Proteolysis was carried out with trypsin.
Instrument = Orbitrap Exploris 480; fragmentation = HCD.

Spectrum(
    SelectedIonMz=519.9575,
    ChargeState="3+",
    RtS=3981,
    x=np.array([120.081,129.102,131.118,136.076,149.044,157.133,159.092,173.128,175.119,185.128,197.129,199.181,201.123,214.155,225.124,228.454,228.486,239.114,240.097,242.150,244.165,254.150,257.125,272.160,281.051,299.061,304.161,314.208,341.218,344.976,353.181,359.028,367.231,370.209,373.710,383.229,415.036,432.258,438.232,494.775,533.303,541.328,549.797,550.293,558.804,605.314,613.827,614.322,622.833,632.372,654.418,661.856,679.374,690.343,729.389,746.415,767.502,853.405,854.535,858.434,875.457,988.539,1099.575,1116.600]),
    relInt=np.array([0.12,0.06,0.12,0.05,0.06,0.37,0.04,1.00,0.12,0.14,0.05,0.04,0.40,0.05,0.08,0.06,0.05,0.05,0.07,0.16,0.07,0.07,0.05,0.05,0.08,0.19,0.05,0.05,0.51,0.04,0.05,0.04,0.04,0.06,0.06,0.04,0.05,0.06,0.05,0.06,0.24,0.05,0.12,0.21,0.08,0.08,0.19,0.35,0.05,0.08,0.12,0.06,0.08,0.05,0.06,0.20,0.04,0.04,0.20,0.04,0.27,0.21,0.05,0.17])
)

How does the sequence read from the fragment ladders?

The precursor m/z of 519.9575 at charge 3+ translates to a neutral mass of 1556.851 Da.

We read the y series from the C-terminus, starting from water plus a proton (19.018):
y1 175.119: +156.101 = R
y2 304.161: +129.042 = E
y3 432.258: +128.097 = K
y4 533.303: +101.045 = T
y5 632.372: +99.069 = V
y6 746.415: +114.043 = N
y7 875.457: +129.042 = E
y8 988.539: +113.082 = L/I
y9 1116.600: +128.061 = Q
From the last y ion up to MH+: 441.26 = an unresolved gap

b series, N-terminal end first, starting from the mass of a proton (1.007):
b2 201.123: +200.116 = perhaps L/I + S, or T + V (order unknown)
b3 314.208: +113.085 = L/I

From b 314.208, y 1116.600 and the neutral mass: 128.06 = Q

These singly charged ions give only part of the sequence: [gap 200.116]LQQLENVTKER. L is written for L/I.

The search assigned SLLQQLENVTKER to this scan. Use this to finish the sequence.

200.116: SL, 200.116 by calculation
The peptide's calculated mass is 1556.852 Da.

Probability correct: 99%
Assigned peaks: a2 = 173.13, y1 = 175.12, b2 = 201.12, int LQ-CO = 214.16, int LQ = 242.15, int QQ = 257.13, y2 = 304.16, b3 = 314.21, int LQQ = 370.21, y6++ = 373.71, y3 = 432.26, y7++ = 438.23, y8++ = 494.78, y4 = 533.30, y9-H2O++ = 549.80, y9-NH3++ = 550.29, y9++ = 558.80, y10-H2O++ = 613.83, y10-NH3++ = 614.32, y10++ = 622.83, y5 = 632.37, y11++ = 679.37, y6-NH3 = 729.39, y6 = 746.42, y7-NH3 = 858.43, y7 = 875.46, y8 = 988.54, y9-NH3 = 1099.58, y9 = 1116.60
Probably co-isolated: ALSLLSLPPK [z=2] - b2 = 185.13, y2 = 244.17, b3 = 272.16, y3 = 341.22, y6 = 654.42, y7 = 767.50, y8 = 854.54